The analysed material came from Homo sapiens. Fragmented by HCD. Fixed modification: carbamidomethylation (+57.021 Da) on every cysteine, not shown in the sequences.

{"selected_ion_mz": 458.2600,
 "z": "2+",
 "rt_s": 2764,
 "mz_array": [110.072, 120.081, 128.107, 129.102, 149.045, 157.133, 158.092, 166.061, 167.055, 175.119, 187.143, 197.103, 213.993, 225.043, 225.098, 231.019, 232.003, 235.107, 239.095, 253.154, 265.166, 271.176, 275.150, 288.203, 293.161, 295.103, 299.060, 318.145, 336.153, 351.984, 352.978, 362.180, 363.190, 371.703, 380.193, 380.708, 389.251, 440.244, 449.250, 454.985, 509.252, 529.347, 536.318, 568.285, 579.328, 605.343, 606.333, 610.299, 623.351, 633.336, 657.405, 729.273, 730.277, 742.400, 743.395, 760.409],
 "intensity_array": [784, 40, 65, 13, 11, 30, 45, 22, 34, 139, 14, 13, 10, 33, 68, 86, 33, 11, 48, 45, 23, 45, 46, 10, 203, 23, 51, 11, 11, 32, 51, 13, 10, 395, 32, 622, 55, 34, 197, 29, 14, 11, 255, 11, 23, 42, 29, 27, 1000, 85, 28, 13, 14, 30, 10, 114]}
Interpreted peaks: 175.119: y1 | 288.203: y2 | 389.251: y3 | 536.318: y4 | 623.351: y5 | 760.409: y6 | 380.708: y6++ | 293.161: b2 | 380.193: b3 | 158.092: y1-NH3 | 271.176: y2-NH3 | 605.343: y5-H2O | 742.400: y6-H2O | 371.703: y6-H2O++ | 275.150: b2-H2O | 362.180: b3-H2O | 509.252: b4-H2O | 610.299: b5-H2O | 128.107: a1 | 265.166: a2 | 449.250: prec-H2O++ | 197.103: internal HS-CO | 225.098: internal HS | 235.107: internal SF | 318.145: internal SFT-H2O | 336.153: internal SFT | 110.072: imm H | 120.081: imm F
Best hit: [+42.0106]-LHSFTLR, probability 85%
PTMs: acetylation on the N-terminus
Formula: C42H66N12O11
Monoisotopic mass: 914.4974 Da
Precursor mass error: +8.8 ppm
Share of listed intensity explained: 84%
Order not shown by the fragments: none